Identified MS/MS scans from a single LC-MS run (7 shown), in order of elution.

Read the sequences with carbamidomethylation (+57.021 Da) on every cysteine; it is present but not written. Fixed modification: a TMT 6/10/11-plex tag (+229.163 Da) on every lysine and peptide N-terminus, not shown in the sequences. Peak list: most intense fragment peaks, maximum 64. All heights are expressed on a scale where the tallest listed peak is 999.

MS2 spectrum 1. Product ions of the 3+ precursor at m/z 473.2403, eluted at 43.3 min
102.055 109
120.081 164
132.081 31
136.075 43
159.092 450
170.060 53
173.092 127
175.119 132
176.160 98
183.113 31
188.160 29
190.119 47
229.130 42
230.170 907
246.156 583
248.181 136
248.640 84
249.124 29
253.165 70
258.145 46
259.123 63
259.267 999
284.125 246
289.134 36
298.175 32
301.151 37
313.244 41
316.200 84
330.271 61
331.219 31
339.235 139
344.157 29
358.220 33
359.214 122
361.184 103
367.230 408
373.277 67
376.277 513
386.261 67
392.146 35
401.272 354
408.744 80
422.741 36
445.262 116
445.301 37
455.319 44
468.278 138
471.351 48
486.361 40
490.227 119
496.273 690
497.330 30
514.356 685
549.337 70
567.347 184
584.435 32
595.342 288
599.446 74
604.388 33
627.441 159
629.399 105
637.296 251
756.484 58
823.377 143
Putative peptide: HEVWFEDAR (secure, 99%)
Formula: C62[13C]4H93N16[15N]O18; Bond coverage: 8 of 8; Precursor neutral mass: 1416.699 Da
Peaks accounted for:
102.055 109 imm E
120.081 164 imm F
132.081 31 n/a
136.075 43 n/a
159.092 450 imm W
170.060 53 n/a
173.092 127 n/a
175.119 132 y1
176.160 98 n/a
183.113 31 n/a
188.160 29 n/a
190.119 47 n/a
229.130 42 y2-NH3
230.170 907 cleaved tag
246.156 583 y2
248.181 136 n/a
248.640 84 b2 2+
249.124 29 n/a
253.165 70 n/a
258.145 46 n/a
259.123 63 n/a
259.267 999 n/a
284.125 246 n/a
289.134 36 n/a
298.175 32 b3 2+
301.151 37 n/a
313.244 41 n/a
316.200 84 n/a
330.271 61 n/a
331.219 31 n/a
339.235 139 a1
344.157 29 y3-NH3
358.220 33 n/a
359.214 122 n/a
361.184 103 y3
367.230 408 b1
373.277 67 n/a
376.277 513 n/a
386.261 67 n/a
392.146 35 int(FED)
401.272 354 n/a
408.744 80 n/a
422.741 36 n/a
445.262 116 n/a
445.301 37 n/a
455.319 44 n/a
468.278 138 a2
471.351 48 n/a
486.361 40 n/a
490.227 119 y4
496.273 690 b2
497.330 30 n/a
514.356 685 n/a
549.337 70 n/a
567.347 184 a3
584.435 32 n/a
595.342 288 b3
599.446 74 n/a
604.388 33 n/a
627.441 159 n/a
629.399 105 n/a
637.296 251 y5
756.484 58 n/a
823.377 143 y6

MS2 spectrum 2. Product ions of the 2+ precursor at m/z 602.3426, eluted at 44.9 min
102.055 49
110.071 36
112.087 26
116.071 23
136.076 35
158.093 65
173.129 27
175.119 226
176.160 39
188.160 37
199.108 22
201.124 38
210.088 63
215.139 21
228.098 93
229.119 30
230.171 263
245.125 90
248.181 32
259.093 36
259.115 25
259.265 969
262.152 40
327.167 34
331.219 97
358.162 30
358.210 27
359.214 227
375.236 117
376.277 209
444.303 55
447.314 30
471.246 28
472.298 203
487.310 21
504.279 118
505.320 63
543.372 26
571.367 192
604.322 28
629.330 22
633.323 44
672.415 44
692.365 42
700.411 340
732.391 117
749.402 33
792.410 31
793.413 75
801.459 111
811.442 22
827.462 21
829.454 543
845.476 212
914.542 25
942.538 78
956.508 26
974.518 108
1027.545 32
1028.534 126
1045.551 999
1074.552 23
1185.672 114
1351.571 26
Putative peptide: EIVEEISR (secure, 99%)
Formula: C49[13C]4H91N12[15N]O18; Bond coverage: 7 of 7; Taxon: Bacillus subtilis; Precursor neutral mass: 1202.671 Da
Peaks accounted for:
102.055 49 imm E
110.071 36 n/a
112.087 26 imm R-NH3
116.071 23 n/a
136.076 35 n/a
158.093 65 y1-NH3
173.129 27 int(IS-CO)
175.119 226 y1
176.160 39 n/a
188.160 37 n/a
199.108 22 n/a
201.124 38 int(IS)
210.088 63 n/a
215.139 21 n/a
228.098 93 n/a
229.119 30 int(VE)
230.171 263 cleaved tag
245.125 90 y2-NH3
248.181 32 n/a
259.093 36 int(EE)
259.115 25 n/a
259.265 969 n/a
262.152 40 y2
327.167 34 n/a
331.219 97 a1
358.162 30 int(VEE)
358.210 27 y3-NH3
359.214 227 b1
375.236 117 y3
376.277 209 n/a
444.303 55 a2
447.314 30 n/a
471.246 28 int(IVEE)
472.298 203 b2
487.310 21 n/a
504.279 118 y4
505.320 63 n/a
543.372 26 a3
571.367 192 b3
604.322 28 n/a
629.330 22 n/a
633.323 44 y5
672.415 44 a4
692.365 42 n/a
700.411 340 b4
732.391 117 y6
749.402 33 n/a
792.410 31 n/a
793.413 75 n/a
801.459 111 a5
811.442 22 b5-H2O
827.462 21 y7-H2O
829.454 543 b5
845.476 212 y7
914.542 25 a6
942.538 78 b6
956.508 26 n/a
974.518 108 n/a
1027.545 32 n/a
1028.534 126 n/a
1045.551 999 n/a
1074.552 23 n/a
1185.672 114 n/a
1351.571 26 n/a

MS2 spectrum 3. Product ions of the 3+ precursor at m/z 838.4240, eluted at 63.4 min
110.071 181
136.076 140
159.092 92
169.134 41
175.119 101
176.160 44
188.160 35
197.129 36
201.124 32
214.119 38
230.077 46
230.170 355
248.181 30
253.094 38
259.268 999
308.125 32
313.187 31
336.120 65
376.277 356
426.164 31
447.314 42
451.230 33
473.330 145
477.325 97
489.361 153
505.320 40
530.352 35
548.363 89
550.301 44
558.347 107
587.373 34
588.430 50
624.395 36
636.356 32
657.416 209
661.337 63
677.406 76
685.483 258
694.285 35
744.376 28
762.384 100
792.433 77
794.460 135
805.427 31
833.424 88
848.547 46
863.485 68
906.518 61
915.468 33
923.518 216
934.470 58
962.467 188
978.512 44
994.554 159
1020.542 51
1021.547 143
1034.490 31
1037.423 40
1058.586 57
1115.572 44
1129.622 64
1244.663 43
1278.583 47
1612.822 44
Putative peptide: TNLVHEAIQIQVEDEETCR (probable, 95%)
Formula: C102[13C]4H174N29[15N]O38S; Bond coverage: 7 of 18; Taxon: Bacillus subtilis; Precursor neutral mass: 2512.250 Da
Peaks accounted for:
110.071 181 imm H
136.076 140 n/a
159.092 92 n/a
169.134 41 n/a
175.119 101 y1
176.160 44 n/a
188.160 35 n/a
197.129 36 n/a
201.124 32 n/a
214.119 38 n/a
230.077 46 n/a
230.170 355 cleaved tag
248.181 30 n/a
253.094 38 n/a
259.268 999 n/a
308.125 32 n/a
313.187 31 int(AIQ)
336.120 65 n/a
376.277 356 n/a
426.164 31 n/a
447.314 42 n/a
451.230 33 int(HEAI)
473.330 145 n/a
477.325 97 n/a
489.361 153 n/a
505.320 40 n/a
530.352 35 a3
548.363 89 n/a
550.301 44 n/a
558.347 107 b3
587.373 34 n/a
588.430 50 n/a
624.395 36 n/a
636.356 32 n/a
657.416 209 b4
661.337 63 n/a
677.406 76 n/a
685.483 258 n/a
694.285 35 y5
744.376 28 n/a
762.384 100 n/a
792.433 77 n/a
794.460 135 n/a
805.427 31 n/a
833.424 88 n/a
848.547 46 n/a
863.485 68 n/a
906.518 61 n/a
915.468 33 n/a
923.518 216 b6
934.470 58 n/a
962.467 188 n/a
978.512 44 n/a
994.554 159 b7
1020.542 51 n/a
1021.547 143 n/a
1034.490 31 n/a
1037.423 40 y8
1058.586 57 n/a
1115.572 44 n/a
1129.622 64 n/a
1244.663 43 n/a
1278.583 47 n/a
1612.822 44 n/a
Likely co-fragmented peptide: TSNETAEWEDGNTYPVIK [z=3] - y1 376.277, y2 489.361, y3 588.430, b4 661.337, y4 685.483, b5 762.384, b6 833.424, y5 848.547, b7 962.467

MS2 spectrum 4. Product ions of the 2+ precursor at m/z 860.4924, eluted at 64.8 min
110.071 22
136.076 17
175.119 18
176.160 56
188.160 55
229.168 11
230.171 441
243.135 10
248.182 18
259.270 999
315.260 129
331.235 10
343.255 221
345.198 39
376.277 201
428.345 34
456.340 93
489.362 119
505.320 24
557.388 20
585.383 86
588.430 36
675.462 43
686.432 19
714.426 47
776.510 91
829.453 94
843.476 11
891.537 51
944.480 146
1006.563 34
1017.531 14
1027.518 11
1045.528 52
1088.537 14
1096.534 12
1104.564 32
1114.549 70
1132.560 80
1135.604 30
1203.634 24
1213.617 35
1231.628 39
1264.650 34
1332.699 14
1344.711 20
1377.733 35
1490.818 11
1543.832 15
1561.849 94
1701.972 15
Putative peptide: LIEEDDTSVLK (secure, 99%)
Formula: C70[13C]8H132N14[15N]2O26; Bond coverage: 10 of 10; Taxon: Bacillus subtilis; Precursor neutral mass: 1718.970 Da
Peaks accounted for:
110.071 22 n/a
136.076 17 n/a
175.119 18 n/a
176.160 56 n/a
188.160 55 n/a
229.168 11 n/a
230.171 441 cleaved tag
243.135 10 int(IE)
248.182 18 n/a
259.270 999 n/a
315.260 129 a1
331.235 10 n/a
343.255 221 b1
345.198 39 n/a
376.277 201 y1
428.345 34 a2
456.340 93 b2
489.362 119 y2
505.320 24 n/a
557.388 20 a3
585.383 86 b3
588.430 36 y3
675.462 43 y4
686.432 19 a4
714.426 47 b4
776.510 91 y5
829.453 94 b5
843.476 11 n/a
891.537 51 y6
944.480 146 b6
1006.563 34 y7
1017.531 14 a7
1027.518 11 b7-H2O
1045.528 52 b7
1088.537 14 n/a
1096.534 12 n/a
1104.564 32 a8
1114.549 70 b8-H2O
1132.560 80 b8
1135.604 30 y8
1203.634 24 a9
1213.617 35 b9-H2O
1231.628 39 b9
1264.650 34 y9
1332.699 14 n/a
1344.711 20 b10
1377.733 35 y10
1490.818 11 n/a
1543.832 15 n/a
1561.849 94 n/a
1701.972 15 n/a

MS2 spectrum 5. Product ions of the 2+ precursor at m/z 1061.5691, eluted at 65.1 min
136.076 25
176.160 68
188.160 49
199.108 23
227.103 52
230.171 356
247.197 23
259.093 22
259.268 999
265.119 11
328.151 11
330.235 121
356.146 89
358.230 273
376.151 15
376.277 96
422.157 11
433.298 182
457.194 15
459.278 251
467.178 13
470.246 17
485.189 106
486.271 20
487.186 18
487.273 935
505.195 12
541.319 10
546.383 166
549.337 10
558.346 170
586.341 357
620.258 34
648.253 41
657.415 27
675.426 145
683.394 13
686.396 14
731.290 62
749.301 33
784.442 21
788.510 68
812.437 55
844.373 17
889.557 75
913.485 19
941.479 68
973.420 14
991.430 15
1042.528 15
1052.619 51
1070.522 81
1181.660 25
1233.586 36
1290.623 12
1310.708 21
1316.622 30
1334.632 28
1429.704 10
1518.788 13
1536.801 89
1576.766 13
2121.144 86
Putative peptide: QEVPEEEYTIELGK (secure, 99%)
Formula: C89[13C]8H154N18[15N]2O32; Bond coverage: 13 of 13; Taxon: Bacillus subtilis; Precursor neutral mass: 2121.124 Da
Peaks accounted for:
136.076 25 imm Y
176.160 68 n/a
188.160 49 n/a
199.108 23 int(PE-CO)
227.103 52 int(PE)
230.171 356 cleaved tag
247.197 23 n/a
259.093 22 int(EE)
259.268 999 n/a
265.119 11 int(YT)
328.151 11 n/a
330.235 121 a1
356.146 89 int(PEE)
358.230 273 b1
376.151 15 n/a
376.277 96 y1
422.157 11 int(EEY)
433.298 182 y2
457.194 15 n/a
459.278 251 a2
467.178 13 n/a
470.246 17 b2-NH3
485.189 106 int(PEEE)
486.271 20 n/a
487.186 18 n/a
487.273 935 b2
505.195 12 n/a
541.319 10 n/a
546.383 166 y3
549.337 10 n/a
558.346 170 a3
586.341 357 b3
620.258 34 n/a
648.253 41 int(PEEEY)
657.415 27 y4-H2O
675.426 145 y4
683.394 13 b4
686.396 14 n/a
731.290 62 n/a
749.301 33 int(PEEEYT)
784.442 21 a5
788.510 68 y5
812.437 55 b5
844.373 17 n/a
889.557 75 y6
913.485 19 a6
941.479 68 b6
973.420 14 n/a
991.430 15 n/a
1042.528 15 a7
1052.619 51 y7
1070.522 81 b7
1181.660 25 y8
1233.586 36 b8
1290.623 12 n/a
1310.708 21 y9
1316.622 30 b9-H2O
1334.632 28 b9
1429.704 10 b10-H2O
1518.788 13 y11-H2O
1536.801 89 y11
1576.766 13 b11
2121.144 86 n/a

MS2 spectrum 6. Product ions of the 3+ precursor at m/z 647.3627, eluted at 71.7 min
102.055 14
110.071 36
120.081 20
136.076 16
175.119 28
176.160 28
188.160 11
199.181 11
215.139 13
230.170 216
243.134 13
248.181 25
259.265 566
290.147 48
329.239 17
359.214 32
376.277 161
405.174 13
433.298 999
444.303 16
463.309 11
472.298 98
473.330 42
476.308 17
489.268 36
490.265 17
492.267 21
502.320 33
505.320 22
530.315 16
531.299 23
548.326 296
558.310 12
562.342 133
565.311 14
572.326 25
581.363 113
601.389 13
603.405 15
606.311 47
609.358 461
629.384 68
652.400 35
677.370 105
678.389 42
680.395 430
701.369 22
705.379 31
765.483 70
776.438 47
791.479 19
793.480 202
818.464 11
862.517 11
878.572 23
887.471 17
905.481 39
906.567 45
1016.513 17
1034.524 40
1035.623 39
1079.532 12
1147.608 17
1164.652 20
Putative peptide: EIHALIEEVDGEK (secure, 99%)
Formula: C80[13C]8H144N18[15N]2O28; Bond coverage: 12 of 12; Taxon: Bacillus subtilis; Precursor neutral mass: 1939.066 Da
Peaks accounted for:
102.055 14 imm E
110.071 36 imm H
120.081 20 n/a
136.076 16 n/a
175.119 28 n/a
176.160 28 n/a
188.160 11 n/a
199.181 11 n/a
215.139 13 int(IE-CO)
230.170 216 cleaved tag
243.134 13 int(IE)
248.181 25 n/a
259.265 566 n/a
290.147 48 n/a
329.239 17 n/a
359.214 32 b1
376.277 161 y1
405.174 13 n/a
433.298 999 n/a
444.303 16 a2
463.309 11 n/a
472.298 98 b2
473.330 42 n/a
476.308 17 n/a
489.268 36 n/a
490.265 17 y11 3+
492.267 21 n/a
502.320 33 n/a
505.320 22 y2
530.315 16 n/a
531.299 23 n/a
548.326 296 n/a
558.310 12 n/a
562.342 133 y3
565.311 14 n/a
572.326 25 n/a
581.363 113 a3
601.389 13 n/a
603.405 15 n/a
606.311 47 n/a
609.358 461 b3
629.384 68 n/a
652.400 35 a4
677.370 105 y4
678.389 42 n/a
680.395 430 b4
701.369 22 n/a
705.379 31 n/a
765.483 70 a5
776.438 47 y5
791.479 19 n/a
793.480 202 b5
818.464 11 n/a
862.517 11 n/a
878.572 23 a6
887.471 17 y6-H2O
905.481 39 y6
906.567 45 b6
1016.513 17 y7-H2O
1034.524 40 y7
1035.623 39 n/a
1079.532 12 n/a
1147.608 17 y8
1164.652 20 b8

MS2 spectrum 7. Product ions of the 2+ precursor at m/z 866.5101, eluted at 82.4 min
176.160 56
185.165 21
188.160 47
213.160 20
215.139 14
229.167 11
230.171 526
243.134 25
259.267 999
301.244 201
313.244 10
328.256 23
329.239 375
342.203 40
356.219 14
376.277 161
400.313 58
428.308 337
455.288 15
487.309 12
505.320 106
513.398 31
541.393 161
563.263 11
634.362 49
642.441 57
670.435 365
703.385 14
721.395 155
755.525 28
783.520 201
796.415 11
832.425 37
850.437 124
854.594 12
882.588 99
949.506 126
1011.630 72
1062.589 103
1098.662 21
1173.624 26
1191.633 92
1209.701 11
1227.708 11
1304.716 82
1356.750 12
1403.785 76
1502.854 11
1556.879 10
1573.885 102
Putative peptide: VVIELVESEEK (secure, 99%)
Formula: C72[13C]8H136N14[15N]2O25; Bond coverage: 10 of 10; Taxon: Bacillus subtilis; Precursor neutral mass: 1731.006 Da
Peaks accounted for:
176.160 56 n/a
185.165 21 int(VI-CO)
188.160 47 n/a
213.160 20 int(VI)
215.139 14 int(IE-CO)
229.167 11 n/a
230.171 526 cleaved tag
243.134 25 int(IE)
259.267 999 n/a
301.244 201 a1
313.244 10 n/a
328.256 23 n/a
329.239 375 b1
342.203 40 int(VIE)
356.219 14 int(IEL)
376.277 161 y1
400.313 58 a2
428.308 337 b2
455.288 15 int(VIEL)
487.309 12 y2-H2O
505.320 106 y2
513.398 31 a3
541.393 161 b3
563.263 11 n/a
634.362 49 y3
642.441 57 a4
670.435 365 b4
703.385 14 y4-H2O
721.395 155 y4
755.525 28 a5
783.520 201 b5
796.415 11 n/a
832.425 37 y5-H2O
850.437 124 y5
854.594 12 a6
882.588 99 b6
949.506 126 y6
1011.630 72 b7
1062.589 103 y7
1098.662 21 b8
1173.624 26 y8-H2O
1191.633 92 y8
1209.701 11 b9-H2O
1227.708 11 b9
1304.716 82 y9
1356.750 12 b10
1403.785 76 y10
1502.854 11 n/a
1556.879 10 n/a
1573.885 102 n/a

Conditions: Species sampled: Bacillus subtilis PY79. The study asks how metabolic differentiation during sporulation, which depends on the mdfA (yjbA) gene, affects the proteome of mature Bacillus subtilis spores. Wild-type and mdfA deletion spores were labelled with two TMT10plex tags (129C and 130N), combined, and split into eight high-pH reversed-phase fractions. The sample: strain: PY79; material: mature spores; extract: high pH reversed-phase peptide fraction; fraction: 1. The sample was digested using trypsin. Data were collected on Orbitrap Fusion.